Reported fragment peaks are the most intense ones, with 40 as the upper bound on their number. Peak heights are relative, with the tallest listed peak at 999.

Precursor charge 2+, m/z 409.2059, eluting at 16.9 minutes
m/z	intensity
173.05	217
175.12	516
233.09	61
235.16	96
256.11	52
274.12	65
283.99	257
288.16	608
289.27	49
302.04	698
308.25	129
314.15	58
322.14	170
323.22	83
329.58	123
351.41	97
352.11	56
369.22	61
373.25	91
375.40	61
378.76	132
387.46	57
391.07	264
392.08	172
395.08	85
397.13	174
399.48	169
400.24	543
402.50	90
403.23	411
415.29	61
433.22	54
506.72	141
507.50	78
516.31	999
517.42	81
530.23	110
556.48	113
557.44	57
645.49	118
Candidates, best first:
- DGELDLR - 99%
Modified residues: none; Elemental formula: C33H56N10O14; Calculated mass: 816.3977 Da; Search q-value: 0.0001; Order not shown by the fragments: D1-G2
What each peak is:
ion	m/z
b2	173.05
y1	175.12
a3	274.12
b3-H2O	283.99
y2	288.16
b3	302.04
y5-H2O++	314.15
b4-H2O	397.13
parent-H2O++	400.24
y3	403.23
b4	415.29
y4	516.31
y4 iso1	517.42
b5	530.23
y5	645.49

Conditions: Taxonomy: Trypanosoma brucei brucei TREU927. Recorded for this sample: strain: TREU927; material: affinity-purified mitoribosomal small subunit assembly intermediate. The protease used was trypsin. Instrument used: LTQ Orbitrap Elite. The fragment scans are low resolution (about ±0.5 m/z).